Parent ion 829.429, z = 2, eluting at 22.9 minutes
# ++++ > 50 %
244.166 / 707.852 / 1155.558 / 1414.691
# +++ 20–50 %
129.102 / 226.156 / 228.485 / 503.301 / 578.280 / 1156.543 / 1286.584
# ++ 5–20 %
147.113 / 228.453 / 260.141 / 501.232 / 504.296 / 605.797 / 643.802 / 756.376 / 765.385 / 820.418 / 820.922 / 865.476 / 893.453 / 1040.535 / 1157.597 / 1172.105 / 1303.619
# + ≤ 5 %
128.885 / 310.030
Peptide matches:
- KGEADRHVFDMKPK, secure
Modified residues: none
Molecular formula: C72H116N22O21S
Share of listed intensity explained: 81%
Bond coverage: 7 of 13
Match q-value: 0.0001
Protein match: GTP-binding protein 4 (GTPBP4, Q9BZE4)
Protein positions: 606-619
Organism: Homo sapiens
Precursor neutral mass: 1656.843 Da
Assigned peaks:
| m/z | ion |
|---|---|
| 244.17 | y2 |
| 1414.69 | b12 |
| 707.85 | b12++ |
| 1155.56 | b10 |
| 129.10 | y1-H2O |
| 578.28 | b10++ |
| 226.16 | y2-H2O |
| 1286.58 | b11 |
| 503.30 | y4 |
| 643.80 | b11++ |
| 147.11 | y1 |
| 765.39 | y6 |
| 820.92 | parent-NH3++ |
| 756.38 | b13++ |
| 260.14 | internal MK |
| 1040.54 | b9 |
| 893.45 | b8 |
| 820.42 | parent-H2O++ |
| 501.23 | b5 |

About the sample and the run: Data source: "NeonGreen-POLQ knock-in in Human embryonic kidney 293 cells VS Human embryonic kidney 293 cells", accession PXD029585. Biological source: Homo sapiens. The sample: strain: HEK-293T; material: nuclear extract; extract: mNeonGreen-Trap immunoprecipitation. Digestion enzyme: trypsin. Fragmentation was carried out by HCD, with Orbitrap Exploris 480 as the instrument.